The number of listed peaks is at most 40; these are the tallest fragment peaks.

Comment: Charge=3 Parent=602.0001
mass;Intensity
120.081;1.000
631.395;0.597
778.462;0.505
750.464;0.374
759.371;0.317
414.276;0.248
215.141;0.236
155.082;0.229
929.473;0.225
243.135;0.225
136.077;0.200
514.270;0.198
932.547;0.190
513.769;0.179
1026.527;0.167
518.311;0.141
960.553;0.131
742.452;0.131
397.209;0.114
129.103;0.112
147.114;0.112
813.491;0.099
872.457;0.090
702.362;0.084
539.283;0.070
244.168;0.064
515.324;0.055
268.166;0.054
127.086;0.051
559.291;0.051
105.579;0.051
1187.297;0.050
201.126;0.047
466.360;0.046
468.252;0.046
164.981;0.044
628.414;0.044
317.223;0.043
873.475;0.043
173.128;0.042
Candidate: RLFTLFPGLGYAASYK - 0.99
Formula: C88H130N20O21
Monoisotopic mass: 1802.9719 Da
Intensity explained: 73%
Cleavages seen: 10 of 15
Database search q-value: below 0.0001
Protein match: Mitochondrial GTP/GDP carrier protein 1 (GGC1, P38988)
Species: Saccharomyces cerevisiae
Order not fixed by the main ion series: R1-T4, G10-Y11, S14-Y15
Ion assignments: immonium F at 120.081; b2-NH3^2 at 127.086; y1-H2O at 129.103; immonium Y at 136.077; y1 at 147.114; internal PG at 155.082; internal TL at 215.141; internal PGL at 268.166; y3 at 397.209; y4 at 468.252; y10^2 at 513.769; y10^2 isotope at 514.270; b4 at 518.311; y5 at 539.283; internal PGLGYA at 559.291; b5 at 631.395; y7 at 759.371; b6 at 778.462; y8 at 872.457; y9 at 929.473; b8 at 932.547; y10 at 1026.527

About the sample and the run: The sample comes from Saccharomyces cerevisiae. Recorded for this sample: material: mitochondria; genotype: wild type; method: Orbitrap Exploris 480, DDA positive mode. Protease for the digest: trypsin. The peptide ions were fragmented by HCD.